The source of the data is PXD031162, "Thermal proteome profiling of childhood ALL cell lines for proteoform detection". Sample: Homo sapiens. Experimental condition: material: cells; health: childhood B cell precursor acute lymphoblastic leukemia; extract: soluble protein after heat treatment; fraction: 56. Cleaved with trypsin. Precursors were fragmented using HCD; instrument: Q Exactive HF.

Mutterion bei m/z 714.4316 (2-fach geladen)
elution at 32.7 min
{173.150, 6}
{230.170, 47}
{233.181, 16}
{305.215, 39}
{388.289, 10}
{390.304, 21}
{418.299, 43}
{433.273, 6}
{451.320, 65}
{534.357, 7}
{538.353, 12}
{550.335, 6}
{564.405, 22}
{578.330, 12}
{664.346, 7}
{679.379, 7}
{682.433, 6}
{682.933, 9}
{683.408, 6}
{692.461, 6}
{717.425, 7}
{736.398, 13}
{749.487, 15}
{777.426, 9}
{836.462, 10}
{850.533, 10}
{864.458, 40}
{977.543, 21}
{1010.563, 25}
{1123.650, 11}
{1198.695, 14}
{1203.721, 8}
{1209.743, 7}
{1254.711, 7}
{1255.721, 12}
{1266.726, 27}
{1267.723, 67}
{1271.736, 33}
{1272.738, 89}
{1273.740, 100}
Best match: (+304.21)-LC(+57.02)TGQIK(+304.21), probability 0.99
Theoretical neutral mass: 1426.8463 Da | Bond coverage: 6 of 6 | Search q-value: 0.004 | Order not fixed by the main ion series: none
Peak identities: {"tag ion": 305.215, "a1": 390.304, "b1": 418.299, "y1": 451.320, "a2": 550.335, "y2": 564.405, "b2": 578.330, "b3": 679.379, "y3": 692.461, "b4": 736.398, "y4": 749.487, "a5": 836.462, "y5": 850.533, "b5": 864.458, "b6": 977.543, "y6": 1010.563}